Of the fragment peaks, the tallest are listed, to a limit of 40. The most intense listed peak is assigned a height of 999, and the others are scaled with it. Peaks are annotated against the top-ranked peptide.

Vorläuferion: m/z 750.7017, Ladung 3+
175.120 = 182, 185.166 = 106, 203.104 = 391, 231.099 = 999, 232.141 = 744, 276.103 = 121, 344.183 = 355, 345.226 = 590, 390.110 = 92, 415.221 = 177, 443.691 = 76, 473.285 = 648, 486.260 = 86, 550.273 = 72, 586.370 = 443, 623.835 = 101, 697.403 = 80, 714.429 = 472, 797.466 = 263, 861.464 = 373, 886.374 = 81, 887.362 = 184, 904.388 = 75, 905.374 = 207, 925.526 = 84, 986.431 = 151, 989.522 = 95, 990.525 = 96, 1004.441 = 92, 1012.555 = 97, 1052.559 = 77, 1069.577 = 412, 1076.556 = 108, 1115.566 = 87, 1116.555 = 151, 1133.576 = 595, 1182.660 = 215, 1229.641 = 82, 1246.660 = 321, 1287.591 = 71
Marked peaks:
175.120,y1
232.141,y2
345.226,y3
473.285,y4
586.370,y5
714.429,y6
861.464,y7
989.522,y8
1076.556,y9
1133.576,y10
1246.660,y11
623.835,y11++
231.099,b2
344.183,b3
415.221,b4
905.374,b8
1004.441,b9
697.403,y6-NH3
797.466,y7-CH4SO
925.526,y8-CH4SO
1012.555,y9-CH4SO
1069.577,y10-CH4SO
1115.566,y10-H2O
1116.555,y10-NH3
1182.660,y11-CH4SO
1229.641,y11-NH3
887.362,b8-H2O
986.431,b9-H2O
203.104,a2
276.103,internal QM[Oxidation]
390.110,internal C[Carbamidomethyl]N[Deamidated]N
990.525,y8 isotope
Best candidate: TELAC[Carbamidomethyl]N[Deamidated]NTVIGSQM[Oxidation]QLQLGR
How sure: 55%
Close rivals: TELAC[Carbamidomethyl]NN[Deamidated]TVIGSQM[Oxidation]QLQLGR [40%]
The doubt is over which residue is modified.

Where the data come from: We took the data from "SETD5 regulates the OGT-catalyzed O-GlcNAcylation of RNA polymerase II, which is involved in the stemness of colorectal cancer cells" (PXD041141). Sample: Homo sapiens. Sample details: material: cells; genotype: overexpression of Flag-tagged SETD5 and OGT; treatment: Thiamet-G (OGA inhibitor); extract: anti-FLAG immunoprecipitation, SETD5 gel band in-gel tryptic digest. Proteins were digested with trypsin. Mass spectrometer: Orbitrap Fusion Lumos. Fragmentation method: HCD.